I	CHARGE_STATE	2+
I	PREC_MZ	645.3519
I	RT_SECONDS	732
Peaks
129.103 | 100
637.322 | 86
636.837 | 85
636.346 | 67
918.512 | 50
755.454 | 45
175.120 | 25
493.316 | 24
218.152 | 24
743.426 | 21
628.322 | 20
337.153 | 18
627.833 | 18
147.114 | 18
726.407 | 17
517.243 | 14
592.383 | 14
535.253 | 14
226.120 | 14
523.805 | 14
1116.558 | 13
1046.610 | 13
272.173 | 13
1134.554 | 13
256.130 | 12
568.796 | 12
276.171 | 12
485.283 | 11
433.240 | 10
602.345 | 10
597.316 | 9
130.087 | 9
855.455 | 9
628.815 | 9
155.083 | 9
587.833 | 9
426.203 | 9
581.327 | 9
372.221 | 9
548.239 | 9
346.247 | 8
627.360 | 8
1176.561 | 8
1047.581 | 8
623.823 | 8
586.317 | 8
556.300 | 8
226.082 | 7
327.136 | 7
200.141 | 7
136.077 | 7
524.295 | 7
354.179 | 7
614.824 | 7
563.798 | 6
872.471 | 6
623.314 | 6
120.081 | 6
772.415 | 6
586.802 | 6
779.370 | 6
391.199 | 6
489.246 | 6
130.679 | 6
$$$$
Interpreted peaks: imm(F) (120.081) | y1-H2O (129.103) | y1-NH3 (130.087) | imm(Y) (136.077) | y1 (147.114) | y2-H2O (200.141) | y2 (218.152) | b2-H2O (226.082) | FK internal (276.171) | YY internal (327.136) | y3 (346.247) | b3-H2O (354.179) | YYV internal (426.203) | y4 (493.316) | b4-H2O (517.243) | y8²⁺ (523.805) | b4 (535.253) | y5 (592.383) | prec-H2O²⁺ (636.346) | prec-NH3²⁺ (636.837) | y6 (755.454) | b6-H2O (779.370) | y7 (918.512) | y8 (1046.610)
Possible sequences: {"ENKYYVFKAK": "very high, 99%"}
PTMs: none; Chemical formula: C62H92N14O16; Mass error: +5.9 ppm; Share of listed intensity explained: 53%; Cleavages seen: 8 of 9; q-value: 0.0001; Protein: Adenylyl-sulfate reductase (DEACI_0465, A0A8S0XAH9); Residues: 182-191

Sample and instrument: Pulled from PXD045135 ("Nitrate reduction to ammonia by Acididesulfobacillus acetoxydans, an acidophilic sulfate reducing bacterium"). The material is from Acididesulfobacillus acetoxydans. Sample conditions: strain: DSM 29876; material: cells; medium: anoxic basal medium with glycerol and yeast extract; time: mid-exponential phase; treatment: sulfate as electron acceptor (20 mM sulfate). The protease used was trypsin. Fragmentation by HCD; spectra measured on Orbitrap Exploris 480.